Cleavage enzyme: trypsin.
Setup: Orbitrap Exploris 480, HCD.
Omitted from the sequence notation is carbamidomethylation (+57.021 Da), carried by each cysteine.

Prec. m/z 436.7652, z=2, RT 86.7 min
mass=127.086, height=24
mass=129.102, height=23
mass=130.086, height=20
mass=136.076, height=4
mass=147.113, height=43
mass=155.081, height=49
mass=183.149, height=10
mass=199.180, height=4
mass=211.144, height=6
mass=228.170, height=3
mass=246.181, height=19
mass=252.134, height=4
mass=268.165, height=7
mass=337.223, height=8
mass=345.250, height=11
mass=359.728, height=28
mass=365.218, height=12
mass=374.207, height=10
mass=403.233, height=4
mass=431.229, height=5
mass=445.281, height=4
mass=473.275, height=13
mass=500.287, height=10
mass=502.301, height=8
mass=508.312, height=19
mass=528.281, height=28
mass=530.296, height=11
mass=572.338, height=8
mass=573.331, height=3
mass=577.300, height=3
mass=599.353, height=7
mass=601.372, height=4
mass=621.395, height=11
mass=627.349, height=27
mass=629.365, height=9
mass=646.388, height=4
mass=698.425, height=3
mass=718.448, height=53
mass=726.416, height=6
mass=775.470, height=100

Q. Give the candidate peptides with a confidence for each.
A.
* PGPLYVVK - 99%

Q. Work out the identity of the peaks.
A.
* 127.086 = a2+
* 129.102 = y1-H2O+
* 130.086 = y1-NH3+
* 136.076 = immonium Y
* 147.113 = y1+
* 155.081 = b2+
* 183.149 = int PL-CO
* 211.144 = int PL
* 228.170 = y2-H2O+
* 246.181 = y2+
* 252.134 = b3+
* 268.165 = int GPL
* 337.223 = a4+
* 345.250 = y3+
* 359.728 = y6++
* 365.218 = b4+
* 374.207 = int PLY
* 431.229 = int GPLY
* 473.275 = int PLYV
* 500.287 = a5+
* 508.312 = y4+
* 528.281 = b5+
* 599.353 = a6+
* 621.395 = y5+
* 627.349 = b6+
* 698.425 = a7+
* 718.448 = y6+
* 726.416 = b7+
* 775.470 = y7+

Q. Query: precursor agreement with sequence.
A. The error is -1.0 ppm relative to the theoretical m/z of 436.7656.